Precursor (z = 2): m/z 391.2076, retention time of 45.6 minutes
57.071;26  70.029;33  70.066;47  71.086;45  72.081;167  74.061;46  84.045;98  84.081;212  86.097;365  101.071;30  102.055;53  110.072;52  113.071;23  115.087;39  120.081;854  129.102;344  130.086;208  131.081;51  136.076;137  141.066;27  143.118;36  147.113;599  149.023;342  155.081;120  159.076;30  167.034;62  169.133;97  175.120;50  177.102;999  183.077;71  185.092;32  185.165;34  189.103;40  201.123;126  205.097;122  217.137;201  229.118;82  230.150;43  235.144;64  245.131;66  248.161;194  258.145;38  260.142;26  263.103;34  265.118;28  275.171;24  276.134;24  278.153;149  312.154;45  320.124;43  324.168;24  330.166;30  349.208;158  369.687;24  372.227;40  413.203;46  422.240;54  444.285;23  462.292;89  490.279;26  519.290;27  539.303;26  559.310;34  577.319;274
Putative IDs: {"GFDLTTK": 0.98}
Modifications: none | Calculated monoisotopic mass: 780.4018 Da | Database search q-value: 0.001 | Source protein: Uncharacterized protein (PBR_2886, D8DTD0)
Fragment matches:
147.113 y_1
248.161 y_2
349.208 y_3
462.292 y_4
577.319 y_5
205.097 b_2
320.124 b_3
129.102 y_1-H2O
130.086 y_1-NH3
230.150 y_2-H2O
444.285 y_4-H2O
559.310 y_5-H2O
177.102 a_2
201.123 internal DL-CO
229.118 internal DL
263.103 internal FD
312.154 internal DLT-H2O
330.166 internal DLT
74.061 immonium T
84.081 immonium K-NH3
86.097 immonium L/I
120.081 immonium F

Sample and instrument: The sample was prepared from Segatella baroniae B14. Protein cleavage by trypsin. The instrument in this experiment was Q Exactive HF; ions were fragmented by HCD.